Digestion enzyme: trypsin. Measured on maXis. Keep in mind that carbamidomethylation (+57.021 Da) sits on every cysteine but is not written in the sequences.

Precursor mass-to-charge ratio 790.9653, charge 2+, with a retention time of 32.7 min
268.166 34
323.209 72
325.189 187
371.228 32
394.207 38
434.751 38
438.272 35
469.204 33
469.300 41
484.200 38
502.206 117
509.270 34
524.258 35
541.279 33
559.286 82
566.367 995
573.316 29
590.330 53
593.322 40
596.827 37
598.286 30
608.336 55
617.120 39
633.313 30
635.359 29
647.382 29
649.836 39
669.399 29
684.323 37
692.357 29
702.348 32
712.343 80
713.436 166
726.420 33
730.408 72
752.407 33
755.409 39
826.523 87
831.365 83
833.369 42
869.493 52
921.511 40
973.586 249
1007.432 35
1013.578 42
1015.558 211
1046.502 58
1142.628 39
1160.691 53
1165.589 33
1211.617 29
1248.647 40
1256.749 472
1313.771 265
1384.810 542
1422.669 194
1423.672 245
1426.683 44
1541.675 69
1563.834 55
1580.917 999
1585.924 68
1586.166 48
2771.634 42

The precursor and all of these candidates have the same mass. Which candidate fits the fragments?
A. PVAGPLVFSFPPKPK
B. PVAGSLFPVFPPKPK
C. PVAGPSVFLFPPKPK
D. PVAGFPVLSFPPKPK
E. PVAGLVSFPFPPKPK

C, PVAGPSVFLFPPKPK. How many b and y ions does each candidate match? 8 for A, 8 for B, 13 for C, 8 for D and 9 for E.

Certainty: confident
Interpreted peaks: b3 (268.166), internal PPK (323.209), b4 (325.189), b6 (509.270), y5 (566.367), b7-H2O (590.330), b7 (608.336), y6 (713.436), b8 (755.409), y7 (826.523), y8 (973.586), b10 (1015.558), y11 (1256.749), y12 (1313.771), y13 (1384.810), prec (1580.917)